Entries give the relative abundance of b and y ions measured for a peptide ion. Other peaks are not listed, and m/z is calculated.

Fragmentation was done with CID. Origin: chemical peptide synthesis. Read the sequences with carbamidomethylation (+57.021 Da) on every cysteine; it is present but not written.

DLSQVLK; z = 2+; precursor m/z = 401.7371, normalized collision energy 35
147.113(628) y1
229.118(3213) b2
244.166(3) y4++
260.197(409) y2
287.682(69) y5++
316.150(210) b3
344.224(122) y6++
359.265(196) y3
444.209(53) b4
487.324(390) y4
543.277(280) b5
574.356(9999) y5
656.361(912) b6
687.440(9) y6

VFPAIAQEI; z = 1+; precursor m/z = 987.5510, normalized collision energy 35
344.197(34) b3
389.203(209) y3
415.234(384) b4
460.240(208) y4
528.318(1691) b5
573.324(624) y5
599.355(2209) b6
644.361(42) y6
727.414(2702) b7
741.414(9999) y7
856.456(8319) b8
888.483(138) y8

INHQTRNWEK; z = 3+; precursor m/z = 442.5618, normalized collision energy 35
147.113(332) y1
183.100(183) b3++
228.134(743) b2
276.155(61) y2
288.642(12) y4++
365.193(982) b3
366.693(1429) y5++
375.704(134) b6++
417.217(743) y6++
432.725(181) b7++
462.235(89) y3
481.246(1402) y7++
493.252(190) b4
525.765(498) b8++
549.776(9999) y8++
576.278(289) y4
590.286(3405) b9++
594.299(11) b5
606.797(6777) y9++
732.379(7) y5
750.401(19) b6
833.426(121) y6
864.443(10) b7
961.485(66) y7
1050.523(60) b8

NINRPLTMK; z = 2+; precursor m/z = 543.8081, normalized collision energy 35
228.134(2153) b2
278.153(2063) y2
295.173(97) y5++
298.169(604) b5++
342.177(1097) b3
354.711(625) b6++
373.223(1160) y6++
379.201(2308) y3
405.235(2441) b7++
430.245(3376) y7++
486.787(4729) y8++
492.285(3242) y4
498.278(7133) b4
589.338(3039) y5
595.331(1080) b5
708.415(3921) b6
745.439(1753) y6
809.463(6371) b7
859.482(6821) y7
940.503(9999) b8
972.566(266) y8

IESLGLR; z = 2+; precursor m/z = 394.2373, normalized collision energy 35
175.119(150) y1
243.134(4653) b2
273.174(40) y5++
288.203(110) y2
330.166(445) b3
345.224(1129) y3
443.250(197) b4
458.309(578) y4
500.271(40) b5
545.341(9999) y5
613.356(65) b6
674.383(994) y6

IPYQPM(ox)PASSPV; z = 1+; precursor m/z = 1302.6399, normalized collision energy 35
374.207(15) b3
389.203(883) y4
460.240(341) y5
502.266(670) b4
557.293(3728) y6
599.319(155) b5
704.328(199) y7
746.354(3693) b6
801.381(9999) y8
843.407(107) b7
914.444(1595) b8
929.440(674) y9
1001.476(1100) b9
1088.508(3574) b10
1092.503(476) y10
1185.561(254) b11
1189.556(1160) y11

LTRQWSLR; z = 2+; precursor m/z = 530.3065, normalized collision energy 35
175.119(5439) y1
215.139(1023) b2
250.153(73) b4++
281.161(133) y4++
288.203(1254) y2
343.193(627) b5++
345.190(338) y5++
371.240(3469) b3
375.235(3005) y3
386.709(892) b6++
423.241(1394) y6++
443.251(1069) b7++
473.764(1570) y7++
499.299(5317) b4
561.314(5053) y4
685.378(2600) b5
689.373(9306) y5
772.410(4113) b6
845.474(102) y6
885.494(9999) b7
946.522(96) y7

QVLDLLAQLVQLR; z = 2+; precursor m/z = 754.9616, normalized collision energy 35
228.134(215) b2
288.203(2846) y2
341.218(505) b3
414.259(60) y7++
416.262(9999) y3
456.245(672) b4
515.330(8520) y4
527.343(185) y9++
569.329(1643) b5
628.414(3816) y5
641.398(648) y11++
682.413(3491) b6
827.510(8930) y7
881.509(2330) b8
940.594(4572) y8
994.593(5698) b9
1053.678(1260) y9
1093.662(8105) b10
1168.705(1515) y10
1221.720(4006) b11
1281.789(1957) y11
1334.804(2925) b12
1380.857(26) y12

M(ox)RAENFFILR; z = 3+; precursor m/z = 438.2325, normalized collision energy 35
175.119(197) y1
188.094(5) b3++
201.147(193) y3++
252.615(53) b4++
274.681(1366) y4++
288.203(1759) y2
304.144(63) b2
309.637(504) b5++
348.216(525) y5++
375.181(1803) b3
383.171(2929) b6++
401.287(4751) y3
405.237(247) y6++
456.705(1974) b7++
469.758(25) y7++
505.277(338) y8++
513.247(582) b8++
548.355(9999) y4
569.789(139) b9++
583.327(23) y9++
618.266(839) b5
695.424(285) y5
765.335(1185) b6
809.467(22) y6
912.403(151) b7
1009.547(7) y8
1025.487(13) b8

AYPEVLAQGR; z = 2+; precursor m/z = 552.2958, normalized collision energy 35
175.119(11) y1
232.140(153) y2
235.108(235) b2
322.198(1) y6++
332.160(17) b3
360.199(293) y3
431.236(533) y4
435.246(9999) y8++
461.203(64) b4
516.777(29) y9++
544.320(457) y5
560.271(69) b5
643.389(175) y6
673.356(459) b6
744.393(280) b7
772.431(56) y7
869.484(995) y8
872.451(228) b8
929.473(43) b9